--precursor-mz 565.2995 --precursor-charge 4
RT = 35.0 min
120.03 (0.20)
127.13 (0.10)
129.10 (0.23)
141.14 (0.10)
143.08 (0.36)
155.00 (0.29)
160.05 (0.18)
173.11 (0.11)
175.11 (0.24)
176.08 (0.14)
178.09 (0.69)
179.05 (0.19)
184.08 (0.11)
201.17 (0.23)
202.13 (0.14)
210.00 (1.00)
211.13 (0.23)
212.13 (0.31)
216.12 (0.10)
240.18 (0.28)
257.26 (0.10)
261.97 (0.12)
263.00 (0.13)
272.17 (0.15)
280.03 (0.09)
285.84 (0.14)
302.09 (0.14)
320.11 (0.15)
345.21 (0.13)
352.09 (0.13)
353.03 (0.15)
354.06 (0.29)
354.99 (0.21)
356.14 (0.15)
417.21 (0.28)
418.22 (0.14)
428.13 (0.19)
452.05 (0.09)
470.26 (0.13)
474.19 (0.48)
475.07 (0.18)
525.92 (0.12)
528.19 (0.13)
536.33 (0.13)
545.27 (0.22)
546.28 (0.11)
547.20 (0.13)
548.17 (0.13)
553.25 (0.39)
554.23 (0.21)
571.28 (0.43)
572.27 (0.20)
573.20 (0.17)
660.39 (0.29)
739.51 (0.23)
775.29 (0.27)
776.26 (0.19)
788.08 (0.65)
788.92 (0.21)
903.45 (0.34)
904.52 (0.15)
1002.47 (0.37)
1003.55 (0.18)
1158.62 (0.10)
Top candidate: [Carbamidomethyl]-AKVNTIPGFDGVVKDADEAVR
Est. probability: 0.70
Fragment assignments: imm(F) (120.03) | b(1) or b(2)^2 (129.10) | y(3)^2 (173.11) | y(1) (175.11) | y(3) (345.21) | b(4) (470.26) | y(4) (474.19) | y(4) isotope (475.07) | y(15)^3 (525.92) | b(5)-18 (553.25) | b(5) (571.28) | y(6) (660.39) | y(14)^2 (739.51) | y(7) (775.29) | y(15)^2 (788.08) | y(8) (903.45) | y(8) isotope (904.52) | y(9) (1002.47) | y(9) isotope (1003.55) | y(11) (1158.62)

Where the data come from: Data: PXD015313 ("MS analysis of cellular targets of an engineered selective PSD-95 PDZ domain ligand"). The material is from Rattus norvegicus. Sample conditions: strain: Sprague-Dawley; material: brain lysate pull-down; extract: streptavidin pull-down, in-gel tryptic digest. Proteolysis: trypsin. Data were collected with HCD fragmentation on Orbitrap Fusion Lumos. Fragment masses are of low resolution, good to about 0.5 m/z.